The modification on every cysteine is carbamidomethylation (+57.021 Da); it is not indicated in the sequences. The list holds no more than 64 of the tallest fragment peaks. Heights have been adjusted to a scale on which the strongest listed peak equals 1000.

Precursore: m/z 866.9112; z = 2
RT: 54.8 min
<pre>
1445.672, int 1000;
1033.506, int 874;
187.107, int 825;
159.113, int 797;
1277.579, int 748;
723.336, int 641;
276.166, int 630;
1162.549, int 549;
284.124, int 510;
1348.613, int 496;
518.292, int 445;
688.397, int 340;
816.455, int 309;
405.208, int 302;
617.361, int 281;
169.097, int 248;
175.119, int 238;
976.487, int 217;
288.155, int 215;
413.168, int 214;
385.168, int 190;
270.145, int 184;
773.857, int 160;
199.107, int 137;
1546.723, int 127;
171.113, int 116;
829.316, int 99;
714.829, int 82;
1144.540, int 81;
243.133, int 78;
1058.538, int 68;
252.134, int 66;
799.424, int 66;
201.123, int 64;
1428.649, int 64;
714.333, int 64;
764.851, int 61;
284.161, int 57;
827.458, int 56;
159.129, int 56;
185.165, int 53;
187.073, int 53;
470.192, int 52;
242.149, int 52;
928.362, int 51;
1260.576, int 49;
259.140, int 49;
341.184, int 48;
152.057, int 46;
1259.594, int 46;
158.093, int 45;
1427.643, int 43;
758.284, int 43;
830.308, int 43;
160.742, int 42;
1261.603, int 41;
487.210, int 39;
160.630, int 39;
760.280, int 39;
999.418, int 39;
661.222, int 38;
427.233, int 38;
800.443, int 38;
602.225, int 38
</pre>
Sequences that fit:
1) SVTPADEGCQAVLETR	very high
PTMs: only the fixed ones | Monoisotopic mass: 1731.8098 Da | Mass error: -1.1 ppm | Backbone bonds with an ion: 14 of 15 | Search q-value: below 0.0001 | Protein: Succinyl-diaminopimelate desuccinylase (dapE, Q1LNH3) | Taxon: Cupriavidus metallidurans | Neutral mass: 1731.808 Da | Order not fixed by the main ion series: S1-V2
Fragment annotation:
158.093 → y1-NH3+
159.113 → a2+
169.097 → b2-H2O+
171.113 → int(AV)
175.119 → y1+
187.107 → b2+
199.107 → int(TP)
201.123 → int(VT)
243.133 → int(LE)
259.140 → y2-NH3+
270.145 → b3-H2O+
276.166 → y2+
284.124 → int(PAD)
288.155 → b3+
385.168 → int(TPAD)
405.208 → y3+
413.168 → int(PADE)
518.292 → y4+
617.361 → y5+
688.397 → y6+
714.333 → y13-H2O++
714.829 → y13-NH3++
723.336 → y13++
764.851 → y14-H2O++
773.857 → y14++
799.424 → y7-NH3+
816.455 → y7+
976.487 → y8+
1033.506 → y9+
1144.540 → y10-H2O+
1162.549 → y10+
1277.579 → y11+
1348.613 → y12+
1427.643 → y13-H2O+
1428.649 → y13-NH3+
1445.672 → y13+
1546.723 → y14+

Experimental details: Origin (species): Cupriavidus metallidurans CH34. Recorded for this sample: medium: Tris-buffered mineral salt medium with sodium gluconate. Proteins were digested with trypsin. These are HCD spectra acquired on Orbitrap Exploris 480.